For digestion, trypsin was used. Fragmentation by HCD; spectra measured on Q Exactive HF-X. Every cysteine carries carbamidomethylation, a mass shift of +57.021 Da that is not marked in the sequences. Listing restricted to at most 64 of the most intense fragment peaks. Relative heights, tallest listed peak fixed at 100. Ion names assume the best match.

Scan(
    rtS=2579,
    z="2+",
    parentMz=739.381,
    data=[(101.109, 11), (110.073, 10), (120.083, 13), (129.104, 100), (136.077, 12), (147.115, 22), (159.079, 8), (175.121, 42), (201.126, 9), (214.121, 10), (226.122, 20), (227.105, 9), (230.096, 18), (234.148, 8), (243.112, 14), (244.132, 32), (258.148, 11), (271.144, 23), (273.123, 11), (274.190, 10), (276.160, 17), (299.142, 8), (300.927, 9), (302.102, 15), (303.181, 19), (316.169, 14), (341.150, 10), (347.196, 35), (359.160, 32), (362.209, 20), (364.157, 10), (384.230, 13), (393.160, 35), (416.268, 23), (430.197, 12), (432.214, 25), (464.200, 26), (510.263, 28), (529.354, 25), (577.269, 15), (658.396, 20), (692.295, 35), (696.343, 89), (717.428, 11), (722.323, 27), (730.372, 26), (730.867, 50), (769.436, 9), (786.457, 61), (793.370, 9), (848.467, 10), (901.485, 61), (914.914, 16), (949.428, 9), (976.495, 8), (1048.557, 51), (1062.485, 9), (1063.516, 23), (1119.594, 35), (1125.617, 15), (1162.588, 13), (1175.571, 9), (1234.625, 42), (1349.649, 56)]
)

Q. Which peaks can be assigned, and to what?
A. 786.457: y6; 901.485: y7; 1349.649: y11; 1048.557: y8; 730.867: precursor-17^2+; 175.121: y1; 1234.625: y10; 1119.594: y9; 692.295: b6; 244.132: b2; 359.160: b3; 730.372: precursor-18^2+; 529.354: y4; 416.268: y3; 226.122: b2-18; 658.396: y5; 303.181: y2; 302.102: int DDA; 577.269: b5; 120.083: immonium F; 430.197: b4; 101.109: a1; 341.150: b3-18; 769.436: y6-17; 1175.571: b10; 1062.485: b9; 227.105: b2-17

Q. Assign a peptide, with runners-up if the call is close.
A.
* KDDAFDQELLQR 0.99

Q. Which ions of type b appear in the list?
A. b2, b3, b4, b5, b6, b9 and b10.

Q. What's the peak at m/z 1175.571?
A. Ion: b10. m/z: 1175.571. Corresponds to the first 10 residues (KDDAFDQELL), charge 1+.

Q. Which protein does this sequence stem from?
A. DUF924 family protein (RAK27_09745, A0AAW9K5K9, Carnobacterium maltaromaticum), residues 22 to 33.